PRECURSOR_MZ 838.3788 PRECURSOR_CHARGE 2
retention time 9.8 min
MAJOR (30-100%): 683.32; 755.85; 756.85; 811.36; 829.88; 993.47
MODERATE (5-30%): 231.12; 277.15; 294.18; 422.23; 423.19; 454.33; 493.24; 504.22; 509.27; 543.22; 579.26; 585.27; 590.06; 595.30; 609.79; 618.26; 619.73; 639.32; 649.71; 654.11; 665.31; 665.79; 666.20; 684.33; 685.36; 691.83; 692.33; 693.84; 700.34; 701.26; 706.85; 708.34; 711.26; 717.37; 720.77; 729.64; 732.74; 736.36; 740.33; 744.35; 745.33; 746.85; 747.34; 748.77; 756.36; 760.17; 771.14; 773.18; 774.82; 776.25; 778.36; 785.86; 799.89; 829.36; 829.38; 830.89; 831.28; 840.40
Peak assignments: 294.18 -> y2 +QF | 422.23 -> y3 +Q | 509.27 -> y4 +S | 683.32 -> y6 +SS | 811.36 -> y7 +Q | 693.84 -> y13(2+) | 778.36 -> b8 | 993.47 -> b10 +SQ | 755.85 -> b15(2+) | 277.15 -> y2-NH3 | 579.26 -> y5-NH3 | 665.31 -> y6-H2O | 829.36 -> precursor-H2O(2+) | 684.33 -> y6 M+1
Shortlist:
  STTSTGRSSQSSSQQF 0.99
Precursor error: -0.9 ppm
Matched intensity: 29%
Bonds covered: 8 of 15
Protein match: Probable ATP-dependent RNA helicase DDX17 (DDX17, Q92841)
Location: 664-679
Protein's organism: Homo sapiens
Residues the ladder does not order: S1-T3, S4-S8

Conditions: Organism of origin: Homo sapiens. Proteogenomic atlas of the healthy human neural retina, combining long-read RNA sequencing, whole-genome sequencing and shotgun proteomics to find novel transcript and protein isoforms. Neural retina from three donors without visual impairment was digested with several proteases to maximise coverage and searched against a custom database of predicted novel open reading frames. Experimental condition: material: neural retina; clinical group: healthy (no visual impairment). Digestion: chymotrypsin. Instrument of acquisition: timsTOF Pro 2. Fragment tolerance: 0.5 m/z.